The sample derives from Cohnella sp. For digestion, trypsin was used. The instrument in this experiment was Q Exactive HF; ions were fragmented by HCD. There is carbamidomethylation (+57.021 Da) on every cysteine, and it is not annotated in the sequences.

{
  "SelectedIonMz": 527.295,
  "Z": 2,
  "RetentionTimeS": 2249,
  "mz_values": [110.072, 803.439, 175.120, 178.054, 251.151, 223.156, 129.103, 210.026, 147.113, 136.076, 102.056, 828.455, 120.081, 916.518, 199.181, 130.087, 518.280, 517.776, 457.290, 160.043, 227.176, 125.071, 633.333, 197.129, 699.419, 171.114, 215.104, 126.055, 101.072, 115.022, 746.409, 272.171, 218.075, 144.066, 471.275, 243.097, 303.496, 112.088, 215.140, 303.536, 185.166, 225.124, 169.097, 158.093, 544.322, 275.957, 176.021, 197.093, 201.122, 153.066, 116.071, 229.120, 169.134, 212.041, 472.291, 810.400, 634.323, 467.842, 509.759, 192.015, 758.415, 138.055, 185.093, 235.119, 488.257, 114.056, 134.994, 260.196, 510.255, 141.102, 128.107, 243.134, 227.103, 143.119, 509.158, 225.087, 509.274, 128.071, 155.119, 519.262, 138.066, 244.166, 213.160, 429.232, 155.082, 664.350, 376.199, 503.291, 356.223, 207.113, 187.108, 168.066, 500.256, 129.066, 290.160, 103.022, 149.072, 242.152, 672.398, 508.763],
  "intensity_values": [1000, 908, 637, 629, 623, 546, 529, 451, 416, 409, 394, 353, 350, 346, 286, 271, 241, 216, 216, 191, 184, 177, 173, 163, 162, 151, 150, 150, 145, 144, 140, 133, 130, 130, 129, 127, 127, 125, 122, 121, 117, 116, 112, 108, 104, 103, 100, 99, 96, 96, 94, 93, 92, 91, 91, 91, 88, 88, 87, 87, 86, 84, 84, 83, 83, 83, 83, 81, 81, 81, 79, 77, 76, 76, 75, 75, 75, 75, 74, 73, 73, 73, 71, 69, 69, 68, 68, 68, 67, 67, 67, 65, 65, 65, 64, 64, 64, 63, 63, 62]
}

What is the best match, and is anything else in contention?
HLGISIGSNR (secure, 99%)

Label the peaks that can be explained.
110.072	imm(H)
112.088	imm(R-NH3)
158.093	y1-NH3
175.120	y1
223.156	a2
251.151	b2
290.160	b3-H2O
376.199	y3
518.280	prec-H2O 2+
633.333	y6
746.409	y7
803.439	y8
916.518	y9

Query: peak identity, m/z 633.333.
You are looking at y6 at m/z 633.333, which corresponds to the last 6 residues (SIGSNR), charge 1+.

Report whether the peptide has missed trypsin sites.
Missed cleavages: none.